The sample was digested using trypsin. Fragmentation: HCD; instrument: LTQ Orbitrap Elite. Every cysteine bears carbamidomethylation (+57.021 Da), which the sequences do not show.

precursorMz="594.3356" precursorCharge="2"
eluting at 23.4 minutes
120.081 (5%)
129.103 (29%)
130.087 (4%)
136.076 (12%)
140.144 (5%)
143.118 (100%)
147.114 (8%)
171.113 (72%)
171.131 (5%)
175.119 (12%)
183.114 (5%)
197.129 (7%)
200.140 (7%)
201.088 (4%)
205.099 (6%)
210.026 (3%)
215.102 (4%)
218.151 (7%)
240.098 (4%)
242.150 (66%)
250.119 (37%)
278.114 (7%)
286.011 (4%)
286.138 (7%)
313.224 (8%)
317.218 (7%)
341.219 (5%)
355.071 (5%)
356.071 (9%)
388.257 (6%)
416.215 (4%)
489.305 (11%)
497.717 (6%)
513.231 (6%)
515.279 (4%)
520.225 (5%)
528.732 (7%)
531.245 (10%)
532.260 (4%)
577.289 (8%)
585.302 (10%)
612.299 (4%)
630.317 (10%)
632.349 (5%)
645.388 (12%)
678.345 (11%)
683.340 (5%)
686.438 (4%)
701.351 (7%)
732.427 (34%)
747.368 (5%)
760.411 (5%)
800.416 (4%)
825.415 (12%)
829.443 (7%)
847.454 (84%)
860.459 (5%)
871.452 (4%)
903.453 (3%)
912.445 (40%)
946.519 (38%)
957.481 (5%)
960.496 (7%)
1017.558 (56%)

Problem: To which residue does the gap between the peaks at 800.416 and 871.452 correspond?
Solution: For a gap of 71.036, the match is alanine (A), with residue mass 71.037.

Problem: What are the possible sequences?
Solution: AVAVDSGVTAVAK, 99%

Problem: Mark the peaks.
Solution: [(129.103, "y1-H2O"), (130.087, "y1-NH3"), (143.118, "a2"), (147.114, "y1"), (171.113, "b2"), (200.140, "y2-H2O"), (215.102, "internal VD"), (218.151, "y2"), (242.150, "b3"), (286.138, "internal AVD"), (313.224, "a4"), (317.218, "y3"), (341.219, "b4"), (388.257, "y4"), (489.305, "y5"), (645.388, "y7"), (732.427, "y8"), (800.416, "b9"), (829.443, "y9-H2O"), (847.454, "y9"), (871.452, "b10"), (946.519, "y10"), (1017.558, "y11")]

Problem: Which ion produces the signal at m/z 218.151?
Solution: Ion: y2. m/z: 218.151. Corresponds to the last 2 residues (AK), charge 1+.

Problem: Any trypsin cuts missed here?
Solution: No missed sites.

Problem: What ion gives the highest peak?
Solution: It is a2 at m/z 143.118: the first 2 residues (AV), charge 1+, minus CO.